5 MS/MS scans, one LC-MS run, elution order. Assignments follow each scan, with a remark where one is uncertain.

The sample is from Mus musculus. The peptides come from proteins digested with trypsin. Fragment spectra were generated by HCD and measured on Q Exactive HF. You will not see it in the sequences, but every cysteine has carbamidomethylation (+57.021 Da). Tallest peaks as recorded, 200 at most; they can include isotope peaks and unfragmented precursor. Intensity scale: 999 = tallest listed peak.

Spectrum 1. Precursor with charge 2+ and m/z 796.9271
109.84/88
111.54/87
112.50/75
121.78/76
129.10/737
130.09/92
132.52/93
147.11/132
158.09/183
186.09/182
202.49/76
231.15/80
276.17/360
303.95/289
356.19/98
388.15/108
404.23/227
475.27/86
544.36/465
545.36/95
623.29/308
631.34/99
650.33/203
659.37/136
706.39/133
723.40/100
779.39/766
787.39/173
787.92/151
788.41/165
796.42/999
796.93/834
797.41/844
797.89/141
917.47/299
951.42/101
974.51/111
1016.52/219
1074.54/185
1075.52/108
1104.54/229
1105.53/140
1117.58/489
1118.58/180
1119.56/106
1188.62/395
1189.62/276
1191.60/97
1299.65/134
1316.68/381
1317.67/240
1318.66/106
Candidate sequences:
1. FKQATVEEDQRIK as its M+1 isotope	99%
PTMs: none | Calculated monoisotopic mass: 1590.8366 Da | Backbone bonds with an ion: 7 of 12 | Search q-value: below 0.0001 | Measured neutral mass: 1591.840 Da (M+1 peak) | Order taken from the database: F1-K2, E7-D9, Q10-I12
Assignments:
- 129.10: y1-H2O
- 130.09: y1-NH3
- 147.11: y1
- 276.17: b2
- 404.23: b3
- 475.27: b4
- 544.36: y4
- 545.36: y4 M+1
- 650.33: y11-NH3++
- 787.39: b7-NH3
- 787.92: prec-NH3++
- 917.47: y7
- 1016.52: y8
- 1117.58: y9
- 1118.58: y9 M+1
- 1188.62: y10
- 1189.62: y10 M+1
- 1299.65: y11-NH3
- 1316.68: y11

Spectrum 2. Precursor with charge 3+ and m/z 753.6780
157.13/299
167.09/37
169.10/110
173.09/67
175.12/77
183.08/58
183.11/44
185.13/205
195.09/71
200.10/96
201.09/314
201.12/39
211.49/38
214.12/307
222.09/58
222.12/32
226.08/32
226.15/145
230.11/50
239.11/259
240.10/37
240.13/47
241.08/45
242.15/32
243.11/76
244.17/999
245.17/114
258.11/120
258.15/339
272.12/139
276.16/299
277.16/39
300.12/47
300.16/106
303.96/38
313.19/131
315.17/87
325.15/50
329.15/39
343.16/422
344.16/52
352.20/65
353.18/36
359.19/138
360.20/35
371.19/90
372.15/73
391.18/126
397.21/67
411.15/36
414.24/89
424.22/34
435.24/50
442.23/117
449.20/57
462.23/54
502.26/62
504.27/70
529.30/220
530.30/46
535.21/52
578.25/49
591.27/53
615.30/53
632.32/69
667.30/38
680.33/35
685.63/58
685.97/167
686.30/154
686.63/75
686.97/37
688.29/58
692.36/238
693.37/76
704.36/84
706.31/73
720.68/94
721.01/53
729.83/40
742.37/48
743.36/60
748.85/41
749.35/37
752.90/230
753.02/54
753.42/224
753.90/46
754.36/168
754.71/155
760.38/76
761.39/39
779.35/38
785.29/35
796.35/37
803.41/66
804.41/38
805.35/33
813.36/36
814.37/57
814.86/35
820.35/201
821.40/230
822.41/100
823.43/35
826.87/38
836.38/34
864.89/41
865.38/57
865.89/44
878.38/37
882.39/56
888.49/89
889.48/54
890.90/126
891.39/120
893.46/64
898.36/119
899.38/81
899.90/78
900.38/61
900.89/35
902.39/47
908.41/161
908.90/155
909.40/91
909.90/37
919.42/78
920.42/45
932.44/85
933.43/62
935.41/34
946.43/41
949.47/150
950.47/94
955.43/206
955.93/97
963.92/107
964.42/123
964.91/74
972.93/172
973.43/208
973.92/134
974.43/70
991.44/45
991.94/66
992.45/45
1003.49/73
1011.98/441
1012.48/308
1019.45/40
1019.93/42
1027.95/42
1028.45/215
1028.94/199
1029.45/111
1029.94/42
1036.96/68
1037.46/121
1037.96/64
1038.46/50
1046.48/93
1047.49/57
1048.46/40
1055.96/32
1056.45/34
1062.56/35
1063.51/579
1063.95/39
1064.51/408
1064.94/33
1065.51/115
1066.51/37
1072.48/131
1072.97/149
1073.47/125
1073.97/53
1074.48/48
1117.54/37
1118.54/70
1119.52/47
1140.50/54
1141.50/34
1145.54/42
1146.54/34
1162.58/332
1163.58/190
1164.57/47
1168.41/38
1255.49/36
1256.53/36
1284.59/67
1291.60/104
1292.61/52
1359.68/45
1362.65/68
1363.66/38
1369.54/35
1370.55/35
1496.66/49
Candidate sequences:
1. LAQESTM[Oxidation]DVENDKQQLDEK with a sodium ion in place of a proton (+21.982 Da) (unlocalised)	90%
Measured neutral mass: 2258.012 Da
Assignments:
- 157.13: a2
- 185.13: b2
- 258.15: y2-H2O
- 276.16: y2
- 277.16: y2 M+1
- 313.19: b3
- 391.18: y3
- 414.24: a4
- 424.22: b4-H2O
- 442.23: b4
- 502.26: y8++
- 504.27: y4
- 615.30: y5-NH3
- 632.32: y5
- 742.37: y6-H2O
- 743.36: y6-NH3
- 760.38: y6
- 761.39: y6 M+1
- 805.35: b14-H2O++
- 878.38: b15++
- 888.49: y7
- 964.91: y16-H2O++
- 991.44: b9
- 992.45: b9 M+1
- 1003.49: y8
- 1064.94: y18-NH3++
- 1117.54: y9

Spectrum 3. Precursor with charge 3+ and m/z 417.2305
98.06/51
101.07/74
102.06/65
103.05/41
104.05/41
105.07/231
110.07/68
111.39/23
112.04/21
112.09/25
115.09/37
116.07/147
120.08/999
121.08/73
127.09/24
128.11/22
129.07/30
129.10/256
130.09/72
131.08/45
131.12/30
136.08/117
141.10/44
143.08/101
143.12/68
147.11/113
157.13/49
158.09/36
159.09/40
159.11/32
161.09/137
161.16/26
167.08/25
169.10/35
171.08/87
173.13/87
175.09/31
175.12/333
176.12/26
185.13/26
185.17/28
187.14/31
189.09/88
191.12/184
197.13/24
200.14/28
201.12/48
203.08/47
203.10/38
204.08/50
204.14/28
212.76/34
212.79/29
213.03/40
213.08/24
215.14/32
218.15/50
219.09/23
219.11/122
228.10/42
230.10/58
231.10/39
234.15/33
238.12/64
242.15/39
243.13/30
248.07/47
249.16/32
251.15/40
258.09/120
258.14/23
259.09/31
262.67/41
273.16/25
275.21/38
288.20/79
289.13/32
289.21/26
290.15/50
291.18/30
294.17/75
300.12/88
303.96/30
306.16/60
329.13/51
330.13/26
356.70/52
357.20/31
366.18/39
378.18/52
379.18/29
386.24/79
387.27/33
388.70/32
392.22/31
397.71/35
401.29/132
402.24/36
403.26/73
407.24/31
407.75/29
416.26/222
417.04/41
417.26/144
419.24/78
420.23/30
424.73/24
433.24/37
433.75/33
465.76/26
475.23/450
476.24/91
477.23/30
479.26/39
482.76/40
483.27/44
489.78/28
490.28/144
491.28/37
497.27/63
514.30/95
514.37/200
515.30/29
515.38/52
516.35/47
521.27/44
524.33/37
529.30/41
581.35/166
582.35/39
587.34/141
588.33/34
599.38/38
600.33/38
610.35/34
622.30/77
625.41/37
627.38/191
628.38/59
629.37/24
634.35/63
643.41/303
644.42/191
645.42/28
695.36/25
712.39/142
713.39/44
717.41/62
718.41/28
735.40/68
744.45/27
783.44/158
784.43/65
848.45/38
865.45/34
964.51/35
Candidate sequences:
1. KGSLQLFPCAK as its M+1 isotope	99%
PTMs: only the fixed ones | Calculated monoisotopic mass: 1247.6696 Da | Backbone bonds with an ion: 8 of 10 | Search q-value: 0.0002 | Measured neutral mass: 1248.670 Da (M+1 peak) | Order taken from the database: K1-S3
Assignments:
- 101.07: Q immonium
- 120.08: F immonium
- 121.08: F immonium M+1
- 129.10: y1-H2O
- 130.09: y1-NH3
- 147.11: y1
- 169.10: b2-NH3
- 200.14: y2-H2O
- 201.12: y2-NH3
- 218.15: y2
- 238.12: y4++
- 258.14: int GSL
- 273.16: b3
- 329.13: int PCA
- 330.13: int PCA M+1
- 378.18: y3
- 379.18: y3 M+1
- 386.24: b4
- 475.23: y4
- 476.24: y4 M+1
- 497.27: b5-NH3
- 514.30: b5
- 599.38: a6
- 610.35: b6-NH3
- 622.30: y5
- 627.38: b6
- 628.38: b6 M+1

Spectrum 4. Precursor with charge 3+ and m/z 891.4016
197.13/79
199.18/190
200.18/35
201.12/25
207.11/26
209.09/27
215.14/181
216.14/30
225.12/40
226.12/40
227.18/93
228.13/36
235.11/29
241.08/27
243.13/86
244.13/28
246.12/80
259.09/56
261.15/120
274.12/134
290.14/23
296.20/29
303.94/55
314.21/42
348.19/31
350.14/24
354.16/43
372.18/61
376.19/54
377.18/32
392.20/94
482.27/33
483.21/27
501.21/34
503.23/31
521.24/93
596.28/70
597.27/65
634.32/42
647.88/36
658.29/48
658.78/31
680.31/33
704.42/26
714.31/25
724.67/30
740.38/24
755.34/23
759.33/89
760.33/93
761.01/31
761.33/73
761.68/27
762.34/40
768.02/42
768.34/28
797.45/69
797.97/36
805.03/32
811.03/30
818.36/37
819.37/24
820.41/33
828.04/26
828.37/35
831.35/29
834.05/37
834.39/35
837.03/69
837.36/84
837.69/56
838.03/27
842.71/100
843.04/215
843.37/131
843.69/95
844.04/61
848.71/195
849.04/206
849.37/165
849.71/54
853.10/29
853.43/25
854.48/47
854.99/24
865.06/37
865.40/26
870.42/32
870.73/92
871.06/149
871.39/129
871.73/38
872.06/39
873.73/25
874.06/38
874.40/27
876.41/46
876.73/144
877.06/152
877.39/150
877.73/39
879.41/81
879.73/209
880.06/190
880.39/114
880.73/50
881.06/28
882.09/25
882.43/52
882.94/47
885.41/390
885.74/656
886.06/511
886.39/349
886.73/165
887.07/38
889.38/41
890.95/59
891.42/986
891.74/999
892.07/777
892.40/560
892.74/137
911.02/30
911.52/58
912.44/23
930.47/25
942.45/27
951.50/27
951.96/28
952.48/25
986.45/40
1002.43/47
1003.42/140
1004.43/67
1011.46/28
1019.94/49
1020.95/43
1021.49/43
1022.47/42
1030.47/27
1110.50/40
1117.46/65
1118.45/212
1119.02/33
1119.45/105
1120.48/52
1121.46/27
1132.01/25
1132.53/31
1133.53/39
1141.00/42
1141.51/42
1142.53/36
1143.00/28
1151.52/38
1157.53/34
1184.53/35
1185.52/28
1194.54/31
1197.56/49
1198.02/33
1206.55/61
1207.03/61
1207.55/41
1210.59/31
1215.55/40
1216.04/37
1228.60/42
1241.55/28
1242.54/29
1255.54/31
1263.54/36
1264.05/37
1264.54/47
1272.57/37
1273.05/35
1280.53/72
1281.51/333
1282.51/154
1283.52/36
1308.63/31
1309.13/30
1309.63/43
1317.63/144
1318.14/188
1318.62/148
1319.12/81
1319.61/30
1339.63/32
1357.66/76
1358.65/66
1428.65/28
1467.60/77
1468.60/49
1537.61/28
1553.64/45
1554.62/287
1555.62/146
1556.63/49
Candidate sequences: no peptide assigned
Measured neutral mass: 2671.183 Da

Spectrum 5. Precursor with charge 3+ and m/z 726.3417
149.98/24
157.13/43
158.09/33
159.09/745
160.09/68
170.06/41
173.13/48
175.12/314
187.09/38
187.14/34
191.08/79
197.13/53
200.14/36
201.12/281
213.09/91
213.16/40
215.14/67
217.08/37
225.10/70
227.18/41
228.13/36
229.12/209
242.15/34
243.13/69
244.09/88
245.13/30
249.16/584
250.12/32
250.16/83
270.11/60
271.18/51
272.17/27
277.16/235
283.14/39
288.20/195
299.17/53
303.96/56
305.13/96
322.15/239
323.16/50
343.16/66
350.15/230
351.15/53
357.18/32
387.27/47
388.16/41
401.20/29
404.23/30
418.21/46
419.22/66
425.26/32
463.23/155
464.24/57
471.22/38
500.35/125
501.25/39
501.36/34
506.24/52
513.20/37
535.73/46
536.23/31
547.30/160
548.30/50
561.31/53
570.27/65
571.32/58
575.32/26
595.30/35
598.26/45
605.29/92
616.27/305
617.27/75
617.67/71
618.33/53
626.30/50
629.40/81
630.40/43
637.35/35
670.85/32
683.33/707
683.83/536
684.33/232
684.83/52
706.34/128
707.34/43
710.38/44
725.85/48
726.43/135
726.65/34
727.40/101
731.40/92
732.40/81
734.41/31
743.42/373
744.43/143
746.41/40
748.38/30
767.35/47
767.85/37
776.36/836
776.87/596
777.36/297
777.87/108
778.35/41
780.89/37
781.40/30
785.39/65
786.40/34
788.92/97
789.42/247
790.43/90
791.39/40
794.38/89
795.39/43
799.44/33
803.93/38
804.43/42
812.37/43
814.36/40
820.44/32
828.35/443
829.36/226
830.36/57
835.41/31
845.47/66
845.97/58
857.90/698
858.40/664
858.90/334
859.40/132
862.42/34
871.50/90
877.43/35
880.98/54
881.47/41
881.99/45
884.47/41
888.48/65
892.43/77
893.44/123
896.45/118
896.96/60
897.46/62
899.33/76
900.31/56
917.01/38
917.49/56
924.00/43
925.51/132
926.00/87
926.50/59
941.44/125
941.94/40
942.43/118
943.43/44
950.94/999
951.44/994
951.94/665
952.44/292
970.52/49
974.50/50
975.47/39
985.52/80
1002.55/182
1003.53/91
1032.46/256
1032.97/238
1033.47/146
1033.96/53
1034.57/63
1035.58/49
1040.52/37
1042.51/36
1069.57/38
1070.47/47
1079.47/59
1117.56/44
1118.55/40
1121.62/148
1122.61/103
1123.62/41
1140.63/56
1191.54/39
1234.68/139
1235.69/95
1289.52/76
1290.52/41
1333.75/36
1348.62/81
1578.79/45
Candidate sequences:
1. IYWYWPEDNVCELVIR, carrying a sodium ion in place of a proton (+21.982 Da) at an undetermined site	90%
Measured neutral mass: 2176.003 Da
Assignments:
- 158.09: y1-NH3
- 159.09: W immonium
- 160.09: W immonium M+1
- 175.12: y1
- 213.16: int LV
- 215.14: int EL-CO
- 243.13: int EL
- 249.16: a2
- 250.16: a2 M+1
- 271.18: y2-NH3
- 277.16: b2
- 288.20: y2
- 322.15: int YW-CO
- 323.16: int YW-CO M+1
- 350.15: int YW
- 351.15: int YW M+1
- 387.27: y3
- 463.23: b3
- 464.24: b3 M+1
- 500.35: y4
- 501.36: y4 M+1
- 536.23: int WYW
- 570.27: y9++
- 626.30: b4
- 629.40: y5
- 630.40: y5 M+1
- 683.33: y11++
- 683.83: y11++ M+1
- 684.33: y11++ M+2
- 684.83: y11++ M+3
- 767.35: y12-H2O++
- 767.85: y12-H2O++ M+1
- 776.36: y12++
- 776.87: y12++ M+1
- 777.36: y12++ M+2
- 777.87: y12++ M+3
- 789.42: y6
- 790.43: y6 M+1
- 794.38: b5-H2O
- 812.37: b5
- 857.90: y13++
- 858.40: y13++ M+1
- 858.90: y13++ M+2
- 859.40: y13++ M+3
- 888.48: y7
- 950.94: y14++
- 951.44: y14++ M+1
- 951.94: y14++ M+2
- 952.44: y14++ M+3
- 985.52: y8-NH3
- 1002.55: y8
- 1032.46: y15++
- 1032.97: y15++ M+1
- 1033.47: y15++ M+2
- 1033.96: y15++ M+3
- 1289.52: b9
- 1290.52: b9 M+1
- 1348.62: y11-NH3